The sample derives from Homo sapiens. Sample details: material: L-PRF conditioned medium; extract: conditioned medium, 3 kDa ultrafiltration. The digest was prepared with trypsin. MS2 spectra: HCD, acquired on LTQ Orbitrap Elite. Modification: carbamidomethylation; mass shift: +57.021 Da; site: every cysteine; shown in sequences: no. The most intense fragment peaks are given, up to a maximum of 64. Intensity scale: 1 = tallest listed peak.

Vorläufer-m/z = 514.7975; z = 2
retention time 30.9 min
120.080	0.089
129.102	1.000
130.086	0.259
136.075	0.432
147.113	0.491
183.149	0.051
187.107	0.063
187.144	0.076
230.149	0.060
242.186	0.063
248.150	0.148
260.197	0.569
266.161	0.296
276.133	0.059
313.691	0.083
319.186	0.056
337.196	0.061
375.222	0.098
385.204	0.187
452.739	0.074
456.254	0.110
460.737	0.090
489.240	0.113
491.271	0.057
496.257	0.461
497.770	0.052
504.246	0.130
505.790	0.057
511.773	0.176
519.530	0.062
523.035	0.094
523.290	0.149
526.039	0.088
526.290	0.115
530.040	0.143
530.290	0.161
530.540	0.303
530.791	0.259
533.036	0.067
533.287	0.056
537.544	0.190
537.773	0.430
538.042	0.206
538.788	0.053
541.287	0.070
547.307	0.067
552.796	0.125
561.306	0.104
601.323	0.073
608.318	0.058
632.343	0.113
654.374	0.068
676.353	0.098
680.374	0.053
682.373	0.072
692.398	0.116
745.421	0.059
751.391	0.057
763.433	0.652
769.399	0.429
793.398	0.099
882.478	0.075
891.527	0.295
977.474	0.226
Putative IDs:
- HKAGFLDLK (confidence 99%)
Formula: C48H77N13O12 | Calculated mass: 1027.5815 Da | Precursor mass error: -1.0 ppm | Matched intensity: 49% | Bonds covered: 7 of 8 | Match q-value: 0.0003 | Protein: Talin-1 (TLN1, Q9Y490) | Position in protein: 255-263 | Species: Homo sapiens | Precursor neutral mass: 1027.580 Da
Ion assignments: 120.080 imm F, 129.102 y1-H2O, 130.086 y1-NH3, 147.113 y1, 242.186 y2-H2O, 248.150 b2-H2O, 260.197 y2, 266.161 b2, 276.133 int AGF, 319.186 b3-H2O, 337.196 b3, 375.222 y3, 385.204 b7^2, 505.790 p-H2O^2, 541.287 b5, 654.374 b6, 692.398 y6, 745.421 y7-H2O, 751.391 b7-H2O, 763.433 y7, 769.399 b7, 882.478 b8, 891.527 y8